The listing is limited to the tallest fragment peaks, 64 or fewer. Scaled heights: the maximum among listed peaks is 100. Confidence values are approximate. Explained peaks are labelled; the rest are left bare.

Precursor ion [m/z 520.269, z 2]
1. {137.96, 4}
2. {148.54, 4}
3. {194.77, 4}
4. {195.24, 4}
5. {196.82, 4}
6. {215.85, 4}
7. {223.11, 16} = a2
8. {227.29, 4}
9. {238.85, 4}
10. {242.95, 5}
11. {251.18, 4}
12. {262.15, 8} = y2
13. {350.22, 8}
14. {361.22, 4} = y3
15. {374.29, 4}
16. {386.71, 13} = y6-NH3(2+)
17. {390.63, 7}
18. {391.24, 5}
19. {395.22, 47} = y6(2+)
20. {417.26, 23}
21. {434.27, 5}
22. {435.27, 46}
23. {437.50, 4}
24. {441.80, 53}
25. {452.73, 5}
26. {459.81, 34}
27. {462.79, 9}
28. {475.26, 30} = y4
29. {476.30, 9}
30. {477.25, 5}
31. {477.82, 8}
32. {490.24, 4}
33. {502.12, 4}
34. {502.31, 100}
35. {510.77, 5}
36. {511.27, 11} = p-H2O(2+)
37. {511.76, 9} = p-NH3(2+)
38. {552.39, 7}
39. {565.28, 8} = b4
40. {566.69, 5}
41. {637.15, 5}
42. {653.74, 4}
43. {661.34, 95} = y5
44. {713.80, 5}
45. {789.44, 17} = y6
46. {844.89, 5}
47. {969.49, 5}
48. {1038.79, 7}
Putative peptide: SYKWNVSR (prob. 99%)
PTMs: none | Elemental formula: C47H70N14O13 | Monoisotopic mass: 1038.5247 Da | Matched intensity: 38% | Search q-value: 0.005 | Protein: Pre-mRNA-processing-splicing factor 8 (PRPF8, Q6P2Q9) | Protein positions: 1634-1641 | Protein's organism: Homo sapiens | Measured neutral mass: 1038.523 Da

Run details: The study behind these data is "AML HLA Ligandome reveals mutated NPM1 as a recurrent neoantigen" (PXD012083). Species of origin: Homo sapiens. Experimental condition: material: peripheral blood mononuclear cells; clinical group: acute myeloid leukemia; extract: HLA-bound peptides (immunoprecipitation). Which protease was used? None; the peptides were measured undigested. Method used for fragmentation: CID.